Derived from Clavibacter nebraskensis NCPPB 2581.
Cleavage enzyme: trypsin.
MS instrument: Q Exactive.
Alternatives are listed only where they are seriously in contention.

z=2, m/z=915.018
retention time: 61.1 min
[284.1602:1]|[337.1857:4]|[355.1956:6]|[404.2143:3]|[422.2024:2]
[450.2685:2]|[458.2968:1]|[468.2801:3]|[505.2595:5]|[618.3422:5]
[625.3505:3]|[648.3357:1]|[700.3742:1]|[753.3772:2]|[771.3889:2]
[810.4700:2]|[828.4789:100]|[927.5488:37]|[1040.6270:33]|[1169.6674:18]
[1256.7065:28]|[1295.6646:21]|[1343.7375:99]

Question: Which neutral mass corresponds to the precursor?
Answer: 1828.021 Da, where the mass equals 2 times (m/z − 1.00728).

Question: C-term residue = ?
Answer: Lysine [K].

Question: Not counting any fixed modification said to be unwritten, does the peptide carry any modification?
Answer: Nope.

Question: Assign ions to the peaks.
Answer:
* 828.4789 = y8
* 1343.7375 = y13
* 927.5488 = y9
* 1040.6270 = y10
* 1256.7065 = y12
* 1169.6674 = y11
* 355.1956 = b4-H2O
* 505.2595 = y5
* 618.3422 = y6
* 468.2801 = b5-H2O
* 404.2143 = y4
* 625.3505 = int(PLLTAE)
* 810.4700 = y8-H2O
* 771.3889 = b8-H2O

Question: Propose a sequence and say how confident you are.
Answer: ALTSISSELVPLLTAEGK, probability 0.99